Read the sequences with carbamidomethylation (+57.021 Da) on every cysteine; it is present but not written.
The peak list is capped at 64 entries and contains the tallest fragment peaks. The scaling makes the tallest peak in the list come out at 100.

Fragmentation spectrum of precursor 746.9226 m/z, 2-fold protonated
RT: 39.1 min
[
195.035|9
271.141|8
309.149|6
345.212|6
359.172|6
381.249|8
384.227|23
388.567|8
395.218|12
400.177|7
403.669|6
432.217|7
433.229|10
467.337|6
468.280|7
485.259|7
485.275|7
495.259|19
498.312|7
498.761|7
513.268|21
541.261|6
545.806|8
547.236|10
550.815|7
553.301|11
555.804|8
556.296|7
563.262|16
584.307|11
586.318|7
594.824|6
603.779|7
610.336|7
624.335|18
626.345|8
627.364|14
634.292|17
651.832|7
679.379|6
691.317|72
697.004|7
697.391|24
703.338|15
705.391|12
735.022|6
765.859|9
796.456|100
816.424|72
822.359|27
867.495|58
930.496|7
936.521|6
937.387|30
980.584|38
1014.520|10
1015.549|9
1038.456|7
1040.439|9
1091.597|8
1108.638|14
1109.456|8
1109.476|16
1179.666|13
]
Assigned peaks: internal AAQ (271.141); internal APLV (381.249); internal LAAQ (384.227); a5 (485.275); b5-H2O (495.259); b5 (513.268); internal PLVGAD (553.301); y6 (586.318); b6 (626.345); b7-H2O (679.379); b7 (697.391); y8 (796.456); y9 (867.495); y10 (980.584); y11-NH3 (1091.597); y11 (1108.638); y12 (1179.666)
Best hit: ELAAQIAPLVGADPK (prob. 90%)
Molecular formula: C67H113N17O21 | Calculated mass: 1491.8297 Da | Backbone bonds with an ion: 6 of 14
Probable co-eluting peptide: IPSAVGYQPTLATDMGAMQER [z=3] - b5 (468.280); y4 (563.262); y6 (691.317); b8 (816.424); y7 (822.359); y8 (937.387); y10 (1109.476)

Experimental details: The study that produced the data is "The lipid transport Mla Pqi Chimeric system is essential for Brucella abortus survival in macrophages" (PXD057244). Derived from Brucella abortus. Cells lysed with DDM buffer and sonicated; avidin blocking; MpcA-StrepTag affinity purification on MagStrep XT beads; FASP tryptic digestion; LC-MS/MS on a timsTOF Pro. Experimental condition: material: cell lysate; extract: Strep-tag affinity pull-down of MpcA (MagStrep XT beads). Digestion enzyme: trypsin. Note that the instrument was timsTOF Pro.